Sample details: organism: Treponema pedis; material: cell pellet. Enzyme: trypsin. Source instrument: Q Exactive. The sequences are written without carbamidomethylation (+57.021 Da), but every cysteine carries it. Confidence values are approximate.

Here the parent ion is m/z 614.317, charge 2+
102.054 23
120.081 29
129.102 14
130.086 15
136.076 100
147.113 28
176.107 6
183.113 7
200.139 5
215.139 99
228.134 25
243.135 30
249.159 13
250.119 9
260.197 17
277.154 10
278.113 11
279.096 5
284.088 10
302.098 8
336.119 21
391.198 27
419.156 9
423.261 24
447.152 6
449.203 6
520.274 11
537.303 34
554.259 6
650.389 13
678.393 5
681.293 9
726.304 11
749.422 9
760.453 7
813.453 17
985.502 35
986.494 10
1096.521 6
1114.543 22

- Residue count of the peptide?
  Its length is 10 residues.

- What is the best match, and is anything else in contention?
  * IEGDYLNYLK 0.99

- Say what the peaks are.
  immonium Y 136.08; a2 215.14; y8 985.50; y4 537.30; b2 243.14; y1 147.11; int YLN 391.20; int LN 228.13; y3 423.26; immonium E 102.05; y9 1114.54; int GDY 336.12; y6 813.45; y2 260.20; y1-NH3 130.09; y1-H2O 129.10; int YL-CO 249.16; y5 650.39; int NY 278.11; y4-NH3 520.27; int YL 277.15; int EGD-H2O 284.09; int NY-CO 250.12; int EGD 302.10; int YLNY 554.26; int GDYL 449.20; y9-H2O 1096.52; int LN-CO 200.14; int DY 279.10